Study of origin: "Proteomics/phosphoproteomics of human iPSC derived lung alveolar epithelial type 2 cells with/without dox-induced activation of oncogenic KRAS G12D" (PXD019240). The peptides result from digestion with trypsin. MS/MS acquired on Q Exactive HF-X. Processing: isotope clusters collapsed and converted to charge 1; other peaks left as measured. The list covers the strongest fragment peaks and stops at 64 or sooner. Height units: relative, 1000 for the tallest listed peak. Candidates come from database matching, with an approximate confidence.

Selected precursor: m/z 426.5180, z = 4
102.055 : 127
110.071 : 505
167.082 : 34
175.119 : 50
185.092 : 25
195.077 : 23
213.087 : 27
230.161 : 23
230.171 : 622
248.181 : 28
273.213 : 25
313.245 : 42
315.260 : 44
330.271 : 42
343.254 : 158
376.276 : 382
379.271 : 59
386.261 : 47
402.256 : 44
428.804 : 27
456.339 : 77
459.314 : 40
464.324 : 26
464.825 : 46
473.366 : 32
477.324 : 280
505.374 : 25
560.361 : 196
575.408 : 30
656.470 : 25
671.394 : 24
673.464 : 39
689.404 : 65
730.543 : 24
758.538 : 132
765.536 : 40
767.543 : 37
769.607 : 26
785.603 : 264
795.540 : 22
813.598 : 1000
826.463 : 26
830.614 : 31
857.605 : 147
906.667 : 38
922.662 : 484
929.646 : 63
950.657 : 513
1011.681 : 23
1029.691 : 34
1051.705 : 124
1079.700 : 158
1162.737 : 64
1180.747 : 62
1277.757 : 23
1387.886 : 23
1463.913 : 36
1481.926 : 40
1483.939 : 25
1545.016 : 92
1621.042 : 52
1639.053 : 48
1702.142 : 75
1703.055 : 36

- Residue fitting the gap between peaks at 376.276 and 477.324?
  Peak-to-peak difference 101.048; matches threonine (T), residue mass 101.048.

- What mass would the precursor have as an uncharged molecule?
  Taking the proton mass 1.00728 off the m/z and then multiplying by 4 gives 1702.043 Da.

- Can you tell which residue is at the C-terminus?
  K (lysine).

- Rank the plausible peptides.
  [+229.1629]-LIK[+229.1629]HEM[+15.9949]TK[+229.1629]
Conf.: confident, 99%
Other candidates: nothing close

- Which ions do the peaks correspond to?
  m/z 102.06: imm(E)
m/z 110.07: imm(H)
m/z 230.16: y2-H2O(2+)
m/z 230.17: tag ion
m/z 315.26: a1
m/z 343.25: b1
m/z 376.28: y1
m/z 456.34: b2
m/z 459.31: y2-H2O
m/z 477.32: y2
m/z 560.36: y3-CH4SO
m/z 689.40: y4-CH4SO
m/z 785.60: a3
m/z 813.60: b3
m/z 826.46: y5-CH4SO
m/z 922.66: a4
m/z 950.66: b4
m/z 1051.71: a5
m/z 1079.70: b5
m/z 1162.74: b6-CH4SO
m/z 1703.06: precursor